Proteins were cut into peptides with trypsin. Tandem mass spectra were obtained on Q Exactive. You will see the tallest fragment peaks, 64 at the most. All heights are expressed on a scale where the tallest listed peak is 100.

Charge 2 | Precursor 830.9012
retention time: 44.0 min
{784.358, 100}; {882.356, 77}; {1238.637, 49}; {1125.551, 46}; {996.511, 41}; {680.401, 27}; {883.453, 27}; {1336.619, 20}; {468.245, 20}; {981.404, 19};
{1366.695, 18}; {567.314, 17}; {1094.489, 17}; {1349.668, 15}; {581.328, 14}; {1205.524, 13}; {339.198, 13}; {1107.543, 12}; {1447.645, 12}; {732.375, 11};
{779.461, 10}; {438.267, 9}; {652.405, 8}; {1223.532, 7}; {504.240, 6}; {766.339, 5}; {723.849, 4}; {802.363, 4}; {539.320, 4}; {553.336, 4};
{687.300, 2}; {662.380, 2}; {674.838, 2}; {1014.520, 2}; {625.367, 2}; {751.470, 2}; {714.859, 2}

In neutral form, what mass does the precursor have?
Multiplying (m/z − 1.00728) by 2 gives a neutral mass of 1659.788 Da.

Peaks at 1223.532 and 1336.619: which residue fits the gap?
Spacing 113.087 -> leucine or isoleucine (L/I), residue mass 113.084.

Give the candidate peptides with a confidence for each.
VPQLEIVPNS(ph)AEER
Est. probability: 0.99

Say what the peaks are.
438.267  b4
468.245  internal PQLE
504.240  y4
539.320  a5
567.314  b5
581.328  internal PQLEI
652.405  a6
662.380  b6-H2O
680.401  b6
687.300  y6-H3PO4
732.375  y13-H3PO4 2+
751.470  a7
779.461  b7
784.358  y7-H3PO4
981.404  y8
996.511  y9-H3PO4
1094.489  y9
1125.551  y10-H3PO4
1205.524  y10-H2O
1223.532  y10
1238.637  y11-H3PO4
1336.619  y11
1366.695  y12-H3PO4
1447.645  y12-NH3

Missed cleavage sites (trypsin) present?
Zero.

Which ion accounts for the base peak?
m/z 784.358 is due to y7-H3PO4, that is, the last 7 residues (PNSAEER), charge 1+ after loss of phosphoric acid.

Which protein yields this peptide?
Alpha-S1-casein (CSN1S1, P02662, Bos taurus), residues 121 to 134.